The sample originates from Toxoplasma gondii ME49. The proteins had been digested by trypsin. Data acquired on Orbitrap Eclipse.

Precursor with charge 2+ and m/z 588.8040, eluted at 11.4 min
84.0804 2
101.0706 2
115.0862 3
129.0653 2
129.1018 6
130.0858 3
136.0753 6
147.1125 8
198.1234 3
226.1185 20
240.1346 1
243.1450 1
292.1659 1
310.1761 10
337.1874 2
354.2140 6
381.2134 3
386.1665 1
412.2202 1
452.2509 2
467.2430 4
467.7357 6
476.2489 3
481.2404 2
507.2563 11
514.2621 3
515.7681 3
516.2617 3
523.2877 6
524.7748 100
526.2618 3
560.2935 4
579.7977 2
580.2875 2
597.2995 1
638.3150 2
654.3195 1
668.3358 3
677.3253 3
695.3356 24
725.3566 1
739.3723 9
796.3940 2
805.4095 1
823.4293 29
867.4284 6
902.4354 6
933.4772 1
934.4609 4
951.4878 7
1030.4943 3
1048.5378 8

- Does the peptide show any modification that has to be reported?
  No.

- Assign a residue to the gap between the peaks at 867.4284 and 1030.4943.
  The spacing comes out at 163.0659. That corresponds to tyrosine (Y), residue mass 163.0633.

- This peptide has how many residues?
  Residues: 12.

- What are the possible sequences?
  GAPQKGDAAAYK
How sure: near certain

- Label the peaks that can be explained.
  147.1125 y1, 310.1761 y2, 381.2134 y3, 452.2509 y4, 523.2877 y5, 638.3150 y6, 695.3356 y7, 823.4293 y8, 412.2202 y8++, 951.4878 y9, 476.2489 y9++, 1048.5378 y10, 524.7748 y10++, 560.2935 y11++, 129.0653 b2, 226.1185 b3, 654.3195 b7, 725.3566 b8, 796.3940 b9, 867.4284 b10, 1030.4943 b11, 129.1018 y1-H2O, 130.0858 y1-NH3, 292.1659 y2-H2O, 677.3253 y7-H2O, 933.4772 y9-H2O, 934.4609 y9-NH3, 467.2430 y9-H2O++, 467.7357 y9-NH3++, 515.7681 y10-H2O++, 516.2617 y10-NH3++, 101.0706 a2, 198.1234 a3, 579.7977 parent-H2O++, 580.2875 parent-NH3++, 354.2140 PQK internal, 526.2618 PQKGD internal, 597.2995 PQKGDA internal, 84.0804 immonium K-NH3, 136.0753 immonium Y

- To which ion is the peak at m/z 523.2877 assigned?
  m/z: 523.2877 | Ion: y5 | Description: the last 5 residues (AAAYK), charge 1+

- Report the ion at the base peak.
  At m/z 524.7748: y10++, corresponding to the last 10 residues (PQKGDAAAYK), charge 2+.